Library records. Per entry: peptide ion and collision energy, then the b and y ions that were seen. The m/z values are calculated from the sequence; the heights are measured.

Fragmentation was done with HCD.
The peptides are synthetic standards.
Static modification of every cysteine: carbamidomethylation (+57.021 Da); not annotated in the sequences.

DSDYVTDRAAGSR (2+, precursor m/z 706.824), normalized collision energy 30
1238.528,5 "b12"
1094.475,2 "b10"
952.401,3 "b8"
649.310,77 "y12 2+"
617.348,7 "y6"
605.794,5 "y11 2+"
580.225,2 "b5"
548.281,100 "y10 2+"
481.157,8 "b4"
466.749,2 "y9 2+"
461.247,3 "y5"
417.215,3 "y8 2+"
390.210,2 "y4"
366.691,1 "y7 2+"
319.172,1 "y3"
318.093,10 "b3"
309.178,47 "y6 2+"
175.119,8 "y1"

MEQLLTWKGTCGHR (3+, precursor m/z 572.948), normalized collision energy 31
1215.605,7 "y10"
1102.521,21 "y9"
1001.473,23 "y8"
815.394,44 "y7"
793.399,66 "y13 2+"
728.878,71 "y12 2+"
703.334,3 "b12 2+"
687.299,100 "y6"
664.848,71 "y11 2+"
608.306,87 "y10 2+"
551.764,87 "y9 2+"
529.230,12 "y4"
502.233,15 "b4"
501.240,36 "y8 2+"
408.201,31 "y7 2+"
389.149,29 "b3"
369.199,8 "y3"
344.153,3 "y6 2+"
312.178,2 "y2"
265.119,2 "y4 2+"
261.090,52 "b2"
175.119,29 "y1"

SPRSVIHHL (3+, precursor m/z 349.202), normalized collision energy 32
777.437,16 "b7"
640.378,12 "b6"
527.294,33 "b5"
519.304,6 "y4"
479.783,7 "y8 2+"
431.256,2 "y7 2+"
428.225,32 "b4"
406.220,30 "y3"
341.193,22 "b3"
269.161,100 "y2"
260.156,3 "y4 2+"
214.616,5 "b4 2+"
203.614,3 "y3 2+"
171.100,6 "b3 2+"
132.102,7 "y1"